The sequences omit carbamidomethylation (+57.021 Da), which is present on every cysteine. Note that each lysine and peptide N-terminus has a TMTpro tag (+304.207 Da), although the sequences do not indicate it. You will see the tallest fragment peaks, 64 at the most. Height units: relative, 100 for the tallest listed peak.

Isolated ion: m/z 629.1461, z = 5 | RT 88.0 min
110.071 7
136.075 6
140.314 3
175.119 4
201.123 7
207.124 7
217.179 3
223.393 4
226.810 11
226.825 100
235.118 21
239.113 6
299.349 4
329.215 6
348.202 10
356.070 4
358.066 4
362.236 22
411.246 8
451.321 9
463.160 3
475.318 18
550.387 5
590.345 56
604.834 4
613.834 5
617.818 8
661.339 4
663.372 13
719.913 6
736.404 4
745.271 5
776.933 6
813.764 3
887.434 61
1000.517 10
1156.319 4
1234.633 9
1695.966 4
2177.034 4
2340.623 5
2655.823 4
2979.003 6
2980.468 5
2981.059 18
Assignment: GIDIDGITHVINLELPHIPESYVHR
Estimated probability: 0.99
Alternatives: none close
Modified residues: only the fixed ones | Calculated monoisotopic mass: 3140.6943 Da | Matched intensity: 57% | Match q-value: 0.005 | From protein: DEAD-box ATP-dependent RNA helicase RhpA (rhlE, Q6MR64) | Position in protein: 310-334 | Taxon: Bdellovibrio bacteriovorus | Precursor neutral mass: 3140.694 Da | Residues the ladder does not order: D5-H9, L13-L15, P16-H17, P19-E20, S21-Y22, V23-H24
Identified fragments: {"175.12": "y1", "411.25": "y3", "661.34": "y5", "887.43": "y7", "1000.52": "y8", "1234.63": "y10", "617.82": "y10^2", "813.76": "y21^3", "362.24": "b1", "475.32": "b2", "590.35": "b3", "613.83": "b9^2", "663.37": "b10^2", "719.91": "b11^2", "776.93": "b12^2", "604.83": "b9-H2O^2", "207.12": "internal PH-CO", "235.12": "internal PH", "239.11": "internal TH", "348.20": "internal LPH", "110.07": "immonium H", "136.08": "immonium Y"}

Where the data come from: Species sampled: Bdellovibrio bacteriovorus HD100. Conditions of this sample: strain: HD100 and K-12 MG1655; material: cell pellet; genotype: wild type; medium: Ca/HEPES buffer. Protease used: trypsin. Spectrometer: Orbitrap Fusion Lumos.